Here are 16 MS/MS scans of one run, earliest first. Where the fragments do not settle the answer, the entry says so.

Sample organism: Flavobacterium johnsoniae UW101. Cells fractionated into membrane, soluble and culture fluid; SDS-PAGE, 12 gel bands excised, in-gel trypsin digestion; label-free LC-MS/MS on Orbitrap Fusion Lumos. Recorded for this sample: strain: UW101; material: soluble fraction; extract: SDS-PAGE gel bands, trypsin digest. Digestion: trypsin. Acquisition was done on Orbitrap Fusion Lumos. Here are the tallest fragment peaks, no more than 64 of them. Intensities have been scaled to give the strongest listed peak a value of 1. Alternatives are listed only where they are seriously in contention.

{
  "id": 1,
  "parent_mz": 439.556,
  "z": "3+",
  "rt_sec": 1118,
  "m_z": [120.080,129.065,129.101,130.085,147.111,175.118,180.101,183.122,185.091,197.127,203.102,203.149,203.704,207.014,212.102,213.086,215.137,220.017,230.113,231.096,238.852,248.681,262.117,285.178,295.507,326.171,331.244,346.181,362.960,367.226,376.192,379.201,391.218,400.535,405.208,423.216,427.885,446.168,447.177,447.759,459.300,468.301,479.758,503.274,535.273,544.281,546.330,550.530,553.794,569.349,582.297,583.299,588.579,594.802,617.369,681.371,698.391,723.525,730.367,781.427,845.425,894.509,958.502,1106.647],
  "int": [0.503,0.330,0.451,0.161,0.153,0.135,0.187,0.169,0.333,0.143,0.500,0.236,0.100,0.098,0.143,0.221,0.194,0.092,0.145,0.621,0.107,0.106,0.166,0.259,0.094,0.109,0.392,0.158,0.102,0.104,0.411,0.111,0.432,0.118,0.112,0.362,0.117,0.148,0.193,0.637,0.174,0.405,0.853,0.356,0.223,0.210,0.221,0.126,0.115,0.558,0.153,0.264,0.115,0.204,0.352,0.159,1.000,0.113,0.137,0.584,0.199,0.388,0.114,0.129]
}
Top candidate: GATELM(+15.99)ETHK(+28.03)R
Confidence: 70%
Alternatives: GATELM(+15.99)ETHKR(+28.03) [20%]
Fragment annotation (first sequence): y5 (698.391), y7^2+ (479.758), y7-CH4SO^2+ (447.759), y6-CH4SO (781.427), y4 (569.349), y6-CH4SO^2+ (391.218), y3 (468.301), y2 (331.244), y7-CH4SO (894.509), y6^2+ (423.216), b2 (129.065), y4^2+ (285.178), y8-H2O^2+ (535.273), y8^2+ (544.281), y9^2+ (594.802), y6 (845.425), b3 (230.113), b3-H2O (212.102), y1 (175.118), y7 (958.502)

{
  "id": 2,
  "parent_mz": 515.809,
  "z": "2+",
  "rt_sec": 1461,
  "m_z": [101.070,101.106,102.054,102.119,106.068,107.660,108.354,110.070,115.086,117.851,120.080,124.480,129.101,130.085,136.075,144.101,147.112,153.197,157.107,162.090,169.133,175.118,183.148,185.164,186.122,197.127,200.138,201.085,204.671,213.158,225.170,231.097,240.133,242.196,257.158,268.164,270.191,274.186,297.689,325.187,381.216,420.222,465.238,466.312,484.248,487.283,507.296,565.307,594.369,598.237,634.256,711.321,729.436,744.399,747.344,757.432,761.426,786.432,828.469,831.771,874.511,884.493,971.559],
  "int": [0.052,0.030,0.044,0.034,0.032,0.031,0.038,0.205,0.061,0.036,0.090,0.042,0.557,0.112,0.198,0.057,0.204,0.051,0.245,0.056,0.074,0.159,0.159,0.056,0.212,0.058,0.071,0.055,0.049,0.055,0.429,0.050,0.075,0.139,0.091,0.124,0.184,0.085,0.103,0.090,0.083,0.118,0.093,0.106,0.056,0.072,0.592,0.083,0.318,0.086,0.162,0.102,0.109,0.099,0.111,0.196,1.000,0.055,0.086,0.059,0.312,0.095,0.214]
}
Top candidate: RIPVQYAR(+28.03)
Confidence: 90%
Fragment annotation: y6 (761.426), precursor-NH3^2+ (507.296), b5 (594.369), y7 (874.511), y1-NH3 (186.122), imm(Y) (136.075), b6 (757.432), b2 (270.191), a2 (242.196), y3-NH3 (420.222), a6 (729.436), b4 (466.312), b5^2+ (297.689), y6-NH3 (744.399), y2-NH3 (257.158), PVQ internal (325.187), b7 (828.469), y2 (274.186), y6^2+ (381.216), y4 (565.307), PV-CO internal (169.133), PV internal (197.127), imm(Q) (101.070)

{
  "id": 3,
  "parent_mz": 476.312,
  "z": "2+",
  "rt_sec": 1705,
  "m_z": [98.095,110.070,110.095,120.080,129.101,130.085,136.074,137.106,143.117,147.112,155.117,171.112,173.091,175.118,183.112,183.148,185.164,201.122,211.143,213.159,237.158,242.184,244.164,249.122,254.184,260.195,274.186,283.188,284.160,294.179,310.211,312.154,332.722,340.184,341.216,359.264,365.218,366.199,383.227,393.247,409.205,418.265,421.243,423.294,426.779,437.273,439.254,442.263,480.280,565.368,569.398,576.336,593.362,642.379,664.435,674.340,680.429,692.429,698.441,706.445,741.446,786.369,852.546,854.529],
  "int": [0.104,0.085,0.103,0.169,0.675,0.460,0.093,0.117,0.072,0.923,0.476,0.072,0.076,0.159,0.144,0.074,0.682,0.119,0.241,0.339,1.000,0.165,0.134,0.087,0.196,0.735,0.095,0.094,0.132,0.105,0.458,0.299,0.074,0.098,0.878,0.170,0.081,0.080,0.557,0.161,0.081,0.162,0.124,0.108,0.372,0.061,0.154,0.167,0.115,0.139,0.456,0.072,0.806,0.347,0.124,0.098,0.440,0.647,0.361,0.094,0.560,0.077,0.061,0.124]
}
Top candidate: not identified

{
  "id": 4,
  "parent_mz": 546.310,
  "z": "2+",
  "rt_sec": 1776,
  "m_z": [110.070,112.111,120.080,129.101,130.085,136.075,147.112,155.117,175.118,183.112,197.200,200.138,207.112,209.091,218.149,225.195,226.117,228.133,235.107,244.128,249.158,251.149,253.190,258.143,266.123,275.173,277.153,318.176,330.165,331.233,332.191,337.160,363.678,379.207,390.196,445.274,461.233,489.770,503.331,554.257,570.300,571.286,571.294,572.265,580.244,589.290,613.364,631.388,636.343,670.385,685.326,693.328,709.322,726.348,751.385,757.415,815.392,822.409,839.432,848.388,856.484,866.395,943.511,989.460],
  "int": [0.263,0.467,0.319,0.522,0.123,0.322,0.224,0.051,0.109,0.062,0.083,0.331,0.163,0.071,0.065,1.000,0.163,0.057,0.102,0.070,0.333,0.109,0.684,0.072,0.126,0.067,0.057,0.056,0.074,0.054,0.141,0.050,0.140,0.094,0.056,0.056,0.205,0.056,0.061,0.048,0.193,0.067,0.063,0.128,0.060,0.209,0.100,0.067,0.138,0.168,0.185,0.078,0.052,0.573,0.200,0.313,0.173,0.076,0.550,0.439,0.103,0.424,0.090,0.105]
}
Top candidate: (+26.02)-ILIHQANEK
Confidence: 75%
Fragment annotation: a2 (225.195), b2 (253.190), y6 (726.348), y7 (839.432), y1-H2O (129.101), a1 (112.111), imm(H) (110.070), y1 (147.112), y5 (589.290), y4 (461.233), y6^2+ (363.678), y5-NH3 (572.265), HQ internal (266.123), y1-NH3 (130.085), IH internal (251.149), IHQ internal (379.207), y7-NH3 (822.409), y2-H2O (258.143), y5-H2O (571.286), b5 (631.388), b4 (503.331), y3 (390.196), y6-NH3 (709.322), HQA internal (337.160)

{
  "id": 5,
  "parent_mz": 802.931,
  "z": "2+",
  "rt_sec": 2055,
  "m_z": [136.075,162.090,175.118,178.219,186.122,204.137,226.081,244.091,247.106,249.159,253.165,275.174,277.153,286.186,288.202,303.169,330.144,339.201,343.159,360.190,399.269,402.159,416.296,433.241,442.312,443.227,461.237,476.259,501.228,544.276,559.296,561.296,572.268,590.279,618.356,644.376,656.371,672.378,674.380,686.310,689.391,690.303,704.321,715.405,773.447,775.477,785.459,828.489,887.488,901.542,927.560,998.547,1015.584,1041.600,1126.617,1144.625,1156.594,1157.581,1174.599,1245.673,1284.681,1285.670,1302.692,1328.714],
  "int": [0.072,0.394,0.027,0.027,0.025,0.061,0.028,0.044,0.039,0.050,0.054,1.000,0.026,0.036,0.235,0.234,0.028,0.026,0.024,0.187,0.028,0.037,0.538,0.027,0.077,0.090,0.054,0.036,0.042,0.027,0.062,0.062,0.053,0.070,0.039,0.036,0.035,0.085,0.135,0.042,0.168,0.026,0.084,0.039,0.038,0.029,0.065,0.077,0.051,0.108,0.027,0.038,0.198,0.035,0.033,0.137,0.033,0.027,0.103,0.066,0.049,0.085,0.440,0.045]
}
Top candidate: (+26.02)-LYGTENVIASDIRK
Confidence: 80%
Fragment annotation: a2 (275.174), y3 (416.296), y12 (1302.692), b2 (303.169), y9 (1015.584), b3 (360.190), y6 (689.391), y10 (1144.625), y8 (901.542), b4-H2O (443.227), y12-NH3 (1285.670), b6 (704.321), imm(Y) (136.075), b5 (590.279), y11 (1245.673), b4 (461.237), b5-H2O (572.268), y12-H2O (1284.681), EN internal (244.091), b6-H2O (686.310), y5 (618.356), GTEN internal (402.159), y2-NH3 (286.186), y10-H2O (1126.617), EN-H2O internal (226.081), y3-NH3 (399.269), a4 (433.241), ENV internal (343.159)

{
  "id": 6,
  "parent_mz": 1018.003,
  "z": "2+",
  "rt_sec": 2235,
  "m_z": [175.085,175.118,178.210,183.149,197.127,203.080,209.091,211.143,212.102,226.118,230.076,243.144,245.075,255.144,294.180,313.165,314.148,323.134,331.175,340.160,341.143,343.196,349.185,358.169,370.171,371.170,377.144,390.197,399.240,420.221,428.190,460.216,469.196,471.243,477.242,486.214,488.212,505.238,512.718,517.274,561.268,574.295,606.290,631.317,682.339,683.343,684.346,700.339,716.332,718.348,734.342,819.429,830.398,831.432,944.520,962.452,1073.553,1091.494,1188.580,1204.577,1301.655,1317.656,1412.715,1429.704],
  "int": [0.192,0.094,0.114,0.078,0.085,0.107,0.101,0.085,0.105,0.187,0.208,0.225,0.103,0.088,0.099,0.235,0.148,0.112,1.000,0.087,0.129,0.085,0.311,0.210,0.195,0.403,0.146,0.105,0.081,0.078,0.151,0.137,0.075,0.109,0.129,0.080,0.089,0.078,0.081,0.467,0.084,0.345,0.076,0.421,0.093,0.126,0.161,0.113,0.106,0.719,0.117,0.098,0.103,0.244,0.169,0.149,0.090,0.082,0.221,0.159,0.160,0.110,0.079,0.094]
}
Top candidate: KNDFTQIDELISGGPAW(+15.99)K
Confidence: 75%
Fragment annotation: y2-H2O (331.175), y7 (718.348), y4 (517.274), y6 (631.317), PAW(+15.99) internal (371.170), y5 (574.295), y2 (349.185), y8 (831.432), b2 (243.144), y11 (1188.580), b3 (358.169), ND internal (230.076), b2-NH3 (226.118), y9 (944.520), y12 (1301.655), b10 (1204.577), GPAW(+15.99) internal (428.190), b8 (962.452), NDF internal (377.144), a4 (477.242), b3-NH3 (341.143), b6 (734.342), y7-H2O (700.339), b11 (1317.656), IDEL internal (471.243), b6-H2O (716.332), GGP internal (212.102), b7-NH3 (830.398), DE internal (245.075), y10 (1073.553), b4-NH3 (488.212), b3-H2O (340.160), TQI internal (343.196), b9 (1091.494), QIDE internal (486.214), b4 (505.238), y3 (420.221), b5 (606.290)

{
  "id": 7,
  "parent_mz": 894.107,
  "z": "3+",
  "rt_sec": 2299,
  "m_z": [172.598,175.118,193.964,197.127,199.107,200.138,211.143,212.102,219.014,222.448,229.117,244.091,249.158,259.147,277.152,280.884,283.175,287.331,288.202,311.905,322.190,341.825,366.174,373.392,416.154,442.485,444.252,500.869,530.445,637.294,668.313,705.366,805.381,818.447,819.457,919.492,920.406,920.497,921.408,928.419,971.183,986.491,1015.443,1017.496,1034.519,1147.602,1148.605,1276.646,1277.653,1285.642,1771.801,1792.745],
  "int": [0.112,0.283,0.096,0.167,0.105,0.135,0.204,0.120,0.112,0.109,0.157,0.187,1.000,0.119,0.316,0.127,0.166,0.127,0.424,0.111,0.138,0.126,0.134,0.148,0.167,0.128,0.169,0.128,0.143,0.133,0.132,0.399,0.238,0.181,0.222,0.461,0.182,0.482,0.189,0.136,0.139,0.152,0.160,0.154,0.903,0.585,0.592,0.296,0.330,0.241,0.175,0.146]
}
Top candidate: YLYDHLDKDQLEIDTINFSGPR(+28.03)
Confidence: 30%
Fragment annotation: a2 (249.158), y9 (1034.519), y10 isotope (1148.605), y10 (1147.602), y8 isotope (920.497), y8 (919.492), y6 (705.366), y11 isotope (1277.653), b2 (277.152), y11 (1276.646), b6 (805.381), b7 isotope (921.408), DQ internal (244.091), b7 (920.406), y7 (818.447), y4 (444.252), YDH internal (416.154), y2-NH3 (283.175), LD internal (229.117), y9-NH3 (1017.496), y17-NH3^2+ (986.491), DHL internal (366.174), b10-H2O^2+ (637.294)

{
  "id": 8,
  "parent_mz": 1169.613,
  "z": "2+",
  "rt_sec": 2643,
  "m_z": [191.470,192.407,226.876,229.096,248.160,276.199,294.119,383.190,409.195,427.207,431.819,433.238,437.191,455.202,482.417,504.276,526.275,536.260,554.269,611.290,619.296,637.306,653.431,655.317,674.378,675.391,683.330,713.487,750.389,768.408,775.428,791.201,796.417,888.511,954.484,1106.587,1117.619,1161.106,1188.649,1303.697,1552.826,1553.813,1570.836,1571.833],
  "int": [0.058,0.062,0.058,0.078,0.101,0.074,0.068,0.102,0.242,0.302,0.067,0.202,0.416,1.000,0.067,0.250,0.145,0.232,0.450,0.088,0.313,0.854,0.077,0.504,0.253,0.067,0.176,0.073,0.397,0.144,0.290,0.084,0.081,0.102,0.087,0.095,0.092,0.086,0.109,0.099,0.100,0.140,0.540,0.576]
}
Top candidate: (+42.01)-FGAHVTLPGIDATQLTGLAGQTK
Confidence: 90%
Fragment annotation: b4 (455.202), b6-H2O (637.306), y16 isotope (1571.833), y16 (1570.836), b6 (655.317), b5 (554.269), b4-H2O (437.191), b7-H2O (750.389), a4 (427.207), y8 (775.428), y7 (674.378), y5 (504.276), b5-H2O (536.260), y4 (433.238), a5 (526.275), b7 (768.408), y16-NH3 (1553.813), y12 (1188.649), y9 (888.511), PGID internal (383.190), y2 (248.160), y16-H2O (1552.826), y11 (1117.619), precursor-NH3^2+ (1161.106), b2-H2O (229.096)

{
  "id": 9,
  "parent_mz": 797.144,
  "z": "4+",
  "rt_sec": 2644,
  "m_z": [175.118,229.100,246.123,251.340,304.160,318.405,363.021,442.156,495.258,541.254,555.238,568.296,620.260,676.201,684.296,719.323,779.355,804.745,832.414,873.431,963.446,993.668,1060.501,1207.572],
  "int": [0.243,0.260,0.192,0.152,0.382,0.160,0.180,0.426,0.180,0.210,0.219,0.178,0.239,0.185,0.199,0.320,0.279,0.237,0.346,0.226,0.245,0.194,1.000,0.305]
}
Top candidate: EVKN(+0.98)GM(+15.99)IGVIIHEVGHTFFPMIVNSDER
Confidence: 90%
Fragment annotation: y9 (1060.501), y2 (304.160), y7 (832.414), y6 (719.323), y10 (1207.572), PM internal (229.100), y8 (963.446), y1 (175.118), y5 (620.260)

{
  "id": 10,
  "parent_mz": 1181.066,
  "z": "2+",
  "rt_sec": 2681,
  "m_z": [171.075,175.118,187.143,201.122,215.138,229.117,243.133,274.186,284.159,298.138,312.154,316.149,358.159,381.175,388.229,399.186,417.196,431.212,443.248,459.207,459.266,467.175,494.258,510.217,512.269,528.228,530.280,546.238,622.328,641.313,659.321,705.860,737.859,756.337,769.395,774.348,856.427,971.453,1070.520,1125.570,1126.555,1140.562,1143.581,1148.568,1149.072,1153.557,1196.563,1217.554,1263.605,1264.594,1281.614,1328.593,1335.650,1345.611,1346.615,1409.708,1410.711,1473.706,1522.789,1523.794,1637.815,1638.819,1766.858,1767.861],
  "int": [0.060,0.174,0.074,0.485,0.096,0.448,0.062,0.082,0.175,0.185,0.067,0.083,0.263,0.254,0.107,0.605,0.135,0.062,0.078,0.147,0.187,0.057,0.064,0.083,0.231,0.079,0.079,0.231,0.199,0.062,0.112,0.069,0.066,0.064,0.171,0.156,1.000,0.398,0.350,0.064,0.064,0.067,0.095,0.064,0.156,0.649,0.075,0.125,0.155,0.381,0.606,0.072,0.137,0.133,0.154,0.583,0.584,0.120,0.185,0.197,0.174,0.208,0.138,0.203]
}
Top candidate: DISTLEDIKQM(+15.99)VDSFYANVR as its M+1 isotope
Confidence: 99%
Fragment annotation: y7 (856.427), y10-CH4SO (1153.557), y11-CH4SO (1281.614), b4-H2O (399.186), y12-CH4SO isotope (1410.711), y12-CH4SO (1409.708), a2 (201.122), b2 (229.117), y8 (971.453), y9 (1070.520), LED internal (358.159), b5-H2O (512.269), y14-CH4SO isotope (1638.819), y15-CH4SO isotope (1767.861), y5 (622.328), y13-CH4SO isotope (1523.794), y4 (459.266), y13-CH4SO (1522.789), b3-H2O (298.138), y14-CH4SO (1637.815), y1 (175.118), y6 (769.395), b7 (774.348), precursor-CH4SO^2+ isotope (1149.072), y11 isotope (1346.615), TLED internal (459.207), y15-CH4SO (1766.858), b4 (417.196), y11 (1345.611), y10 (1217.554), y12 (1473.706), b6 (659.321), y3 (388.229), TL internal (215.138), b10 (1143.581), b3 (316.149), y2 (274.186), b5 (530.280), TL-CO internal (187.143), y11-NH3 (1328.593), b10-NH3 (1126.555), b10-H2O (1125.570), b7-H2O (756.337), precursor-CH4SO^2+ (1148.568), LE internal (243.133), b6-H2O (641.313), STLE internal (431.212)

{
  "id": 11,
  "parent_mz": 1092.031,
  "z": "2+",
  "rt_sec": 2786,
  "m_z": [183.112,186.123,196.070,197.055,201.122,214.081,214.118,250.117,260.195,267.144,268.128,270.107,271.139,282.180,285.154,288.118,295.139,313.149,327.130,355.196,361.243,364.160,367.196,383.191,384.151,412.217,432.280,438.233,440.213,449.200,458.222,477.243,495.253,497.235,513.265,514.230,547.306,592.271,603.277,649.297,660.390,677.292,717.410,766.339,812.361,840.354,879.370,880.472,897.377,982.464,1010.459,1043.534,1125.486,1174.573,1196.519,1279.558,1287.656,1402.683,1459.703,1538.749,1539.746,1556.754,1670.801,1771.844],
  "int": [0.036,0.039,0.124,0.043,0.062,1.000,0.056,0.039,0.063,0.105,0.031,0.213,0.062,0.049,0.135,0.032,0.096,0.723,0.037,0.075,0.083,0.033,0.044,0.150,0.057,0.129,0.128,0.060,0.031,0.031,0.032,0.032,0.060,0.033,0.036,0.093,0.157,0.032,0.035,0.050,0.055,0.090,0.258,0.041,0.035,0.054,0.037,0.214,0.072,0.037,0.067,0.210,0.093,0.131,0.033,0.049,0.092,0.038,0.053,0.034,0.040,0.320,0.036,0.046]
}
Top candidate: (+42.01)-GNVVTNPGDLMYYGIDATIK
Confidence: 85%
Fragment annotation: b2 (214.081), b3 (313.149), y14 (1556.754), y7 (717.410), y8 (880.472), PGD internal (270.107), y9 (1043.534), y5 (547.306), PGDL internal (383.191), a3 (285.154), y10 (1174.573), b4 (412.217), y4 (432.280), b2-H2O (196.070), b3-H2O (295.139), PGDLM internal (514.230), y11 (1287.656), PGDLMY internal (677.292), y3 (361.243), y2 (260.195), VT internal (201.122), b5-H2O (495.253), YYG internal (384.151), NV internal (214.118), y6 (660.390), y13 (1459.703), y16 (1771.844), b2-NH3 (197.055), y14-H2O isotope (1539.746), NV-CO internal (186.123), y12 (1402.683), YY internal (327.130), VT-H2O internal (183.112), y15 (1670.801), b5 (513.265), y14-H2O (1538.749), YYGI internal (497.235), DAT internal (288.118), YGID internal (449.200)

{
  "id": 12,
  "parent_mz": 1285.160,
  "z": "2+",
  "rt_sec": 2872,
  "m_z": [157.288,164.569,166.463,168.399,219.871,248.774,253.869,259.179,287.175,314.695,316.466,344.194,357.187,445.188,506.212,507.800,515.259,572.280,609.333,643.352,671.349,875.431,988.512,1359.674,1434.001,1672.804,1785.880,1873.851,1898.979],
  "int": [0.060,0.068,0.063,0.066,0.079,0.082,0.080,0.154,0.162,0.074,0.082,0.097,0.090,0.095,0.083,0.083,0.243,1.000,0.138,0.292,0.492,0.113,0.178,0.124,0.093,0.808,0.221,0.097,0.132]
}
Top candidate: (+26.02)-IFGGGGGVILPSEIEELHEYGITR
Confidence: 40%
Fragment annotation: b7 (572.280), y14 (1672.804), b8 (671.349), a8 (643.352), b6 (515.259), y15 (1785.880), y8 (988.512), b2 (287.175), a2 (259.179), y5 (609.333), y16 (1898.979), y11 (1359.674), y7 (875.431), b3 (344.194)

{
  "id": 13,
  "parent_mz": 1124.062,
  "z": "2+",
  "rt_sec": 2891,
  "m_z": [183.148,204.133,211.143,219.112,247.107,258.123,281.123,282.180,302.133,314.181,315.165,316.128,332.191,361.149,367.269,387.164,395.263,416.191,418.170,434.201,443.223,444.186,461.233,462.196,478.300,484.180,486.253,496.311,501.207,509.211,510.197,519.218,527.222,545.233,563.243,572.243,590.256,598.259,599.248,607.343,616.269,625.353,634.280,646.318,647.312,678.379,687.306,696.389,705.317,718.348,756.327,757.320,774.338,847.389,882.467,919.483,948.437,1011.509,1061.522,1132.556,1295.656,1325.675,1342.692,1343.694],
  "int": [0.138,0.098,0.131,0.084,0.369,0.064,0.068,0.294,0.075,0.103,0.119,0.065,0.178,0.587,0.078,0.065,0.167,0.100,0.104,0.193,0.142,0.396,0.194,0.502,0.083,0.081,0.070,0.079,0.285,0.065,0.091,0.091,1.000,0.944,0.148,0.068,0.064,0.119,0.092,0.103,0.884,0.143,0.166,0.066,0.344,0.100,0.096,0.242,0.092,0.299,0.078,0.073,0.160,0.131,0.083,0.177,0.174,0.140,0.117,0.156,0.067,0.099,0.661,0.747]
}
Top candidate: (+26.02)-YGNTTAASIPIALTEAWEQGK
Confidence: 90%
Fragment annotation: b5-H2O (545.233), b6-H2O (616.269), y12 isotope (1343.694), y12 (1342.692), b3 (361.149), b4 (462.196), b4-H2O (444.186), b2 (247.107), y5 (647.312), y6 (718.348), PIA internal (282.180), WEQG internal (501.207), y4 (461.233), a4 (434.201), y3 (332.191), y8 (948.437), IPIA internal (395.263), b6 (634.280), b8-H2O (774.338), y10 (1132.556), b5 (563.243), PIALTE internal (625.353), y4-H2O (443.223), IP-CO internal (183.148), y7 (847.389), IP internal (211.143), y3-NH3 (315.165), y9 (1061.522), y3-H2O (314.181), y12-NH3 (1325.675), y2 (204.133), b7-H2O (687.306), b7 (705.317), a2 (219.112), PIALT internal (496.311), TEA internal (302.133), EAW internal (387.164), WE internal (316.128), AW internal (258.123)

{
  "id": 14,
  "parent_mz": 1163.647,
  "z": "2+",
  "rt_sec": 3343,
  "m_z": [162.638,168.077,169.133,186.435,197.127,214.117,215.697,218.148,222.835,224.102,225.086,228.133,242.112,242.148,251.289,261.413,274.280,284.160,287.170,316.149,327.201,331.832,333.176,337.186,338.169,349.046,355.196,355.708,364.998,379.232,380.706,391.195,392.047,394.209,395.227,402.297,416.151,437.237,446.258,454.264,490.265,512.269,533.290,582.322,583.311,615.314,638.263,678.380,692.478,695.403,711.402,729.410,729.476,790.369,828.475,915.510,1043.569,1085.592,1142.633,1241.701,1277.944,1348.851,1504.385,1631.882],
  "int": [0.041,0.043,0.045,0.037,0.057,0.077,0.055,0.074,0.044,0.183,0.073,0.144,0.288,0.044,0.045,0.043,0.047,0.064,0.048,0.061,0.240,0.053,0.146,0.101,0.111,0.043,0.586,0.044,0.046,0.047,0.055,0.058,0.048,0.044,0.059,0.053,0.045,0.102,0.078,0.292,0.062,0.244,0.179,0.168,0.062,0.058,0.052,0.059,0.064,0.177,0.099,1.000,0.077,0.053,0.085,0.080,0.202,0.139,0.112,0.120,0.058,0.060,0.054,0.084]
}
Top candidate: (+42.01)-QALVQIYNIVVGASVPVSLDAK
Confidence: 90%
Fragment annotation: y7 (729.410), b3 (355.196), b4 (454.264), b2 (242.112), PVSLD internal (512.269), a3 (327.201), y11 (1043.569), b2-H2O (224.102), y5 (533.290), b6 (695.403), b5 (582.322), y3 (333.176), VQ internal (228.133), b9 (1085.592), y13 (1241.701), y12 (1142.633), b3-NH3 (338.169), b4-NH3 (437.237), b3-H2O (337.186), y7-H2O (711.402), y8 (828.475), y16 (1631.882), y9 (915.510), y4 (446.258), a2 (214.117), y2 (218.148), b2-NH3 (225.086), SVP internal (284.160), YNIV internal (490.265), y3-NH3 (316.149), b6-NH3 (678.380), IYN internal (391.195), VP internal (197.127), VP-CO internal (169.133), QI internal (242.148)

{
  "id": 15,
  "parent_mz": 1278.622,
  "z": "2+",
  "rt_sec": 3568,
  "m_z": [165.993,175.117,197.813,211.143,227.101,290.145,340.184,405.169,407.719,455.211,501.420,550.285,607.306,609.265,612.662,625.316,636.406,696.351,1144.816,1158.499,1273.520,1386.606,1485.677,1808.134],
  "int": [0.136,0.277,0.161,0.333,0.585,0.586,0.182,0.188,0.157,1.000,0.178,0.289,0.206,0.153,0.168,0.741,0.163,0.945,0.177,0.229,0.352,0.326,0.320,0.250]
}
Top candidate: (+26.02)-EALDLGALYVVIDNESYFIDDR
Confidence: 90%
Fragment annotation: b4 (455.211), b7 (696.351), b6 (625.316), y2 (290.145), b2 (227.101), y10 (1273.520), y11 (1386.606), y12 (1485.677), b5-H2O (550.285), y1 (175.117), y9 (1158.499), b6-H2O (607.306), y3 (405.169), b3 (340.184)

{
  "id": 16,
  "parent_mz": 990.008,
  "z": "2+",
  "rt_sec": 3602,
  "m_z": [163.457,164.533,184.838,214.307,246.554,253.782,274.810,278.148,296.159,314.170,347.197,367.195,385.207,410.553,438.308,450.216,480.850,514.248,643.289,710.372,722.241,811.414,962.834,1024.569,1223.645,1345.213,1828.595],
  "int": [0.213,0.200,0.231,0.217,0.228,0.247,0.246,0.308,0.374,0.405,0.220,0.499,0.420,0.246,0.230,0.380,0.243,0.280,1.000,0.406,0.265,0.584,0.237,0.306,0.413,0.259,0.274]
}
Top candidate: (+42.01)-LGTAEEIAELVTFLSSEK
Confidence: 40%
Fragment annotation: b6 (643.289), y7 (811.414), b4-H2O (367.195), b4 (385.207), y11 (1223.645), y6 (710.372), b3 (314.170), y4 (450.216), b3-H2O (296.159), b5 (514.248)